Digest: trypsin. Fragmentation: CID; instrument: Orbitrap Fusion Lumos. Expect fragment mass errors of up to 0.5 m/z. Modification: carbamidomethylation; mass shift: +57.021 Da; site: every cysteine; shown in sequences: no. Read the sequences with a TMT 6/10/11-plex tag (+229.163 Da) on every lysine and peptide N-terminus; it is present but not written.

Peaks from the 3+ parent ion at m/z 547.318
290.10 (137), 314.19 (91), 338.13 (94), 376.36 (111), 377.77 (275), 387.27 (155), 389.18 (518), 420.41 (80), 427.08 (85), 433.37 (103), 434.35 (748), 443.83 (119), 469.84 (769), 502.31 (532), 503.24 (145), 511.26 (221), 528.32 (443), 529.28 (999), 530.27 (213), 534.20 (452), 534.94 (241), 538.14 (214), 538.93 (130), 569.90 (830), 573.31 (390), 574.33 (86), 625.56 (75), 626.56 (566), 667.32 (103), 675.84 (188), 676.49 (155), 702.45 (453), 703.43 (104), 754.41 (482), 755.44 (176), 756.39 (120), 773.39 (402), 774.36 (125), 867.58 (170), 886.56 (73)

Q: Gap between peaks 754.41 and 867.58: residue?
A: That is a gap of 113.17, so it matches leucine or isoleucine (L/I) (residue mass 113.08).

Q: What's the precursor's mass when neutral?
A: M = (m/z − 1.00728) × 3 = 1638.932 Da.

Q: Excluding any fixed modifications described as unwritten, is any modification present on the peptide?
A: Modifications to report: none.

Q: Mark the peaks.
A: 290.10: y2, 389.18: y3, 502.31: y4, 573.31: y5, 702.45: y6, 773.39: y7, 387.27: y7^2, 886.56: y8, 443.83: y8^2, 529.28: b2, 754.41: b4, 867.58: b5, 469.84: b6^2, 534.20: b7^2, 569.90: b8^2, 626.56: b9^2, 675.84: b10^2, 511.26: b2-H2O, 503.24: y4 M+1, 530.27: b2 M+1, 574.33: y5 M+1, 703.43: y6 M+1, 755.44: b4 M+1, 774.36: y7 M+1

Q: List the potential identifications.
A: LWPQIAEAIVDR
ID confidence: 0.99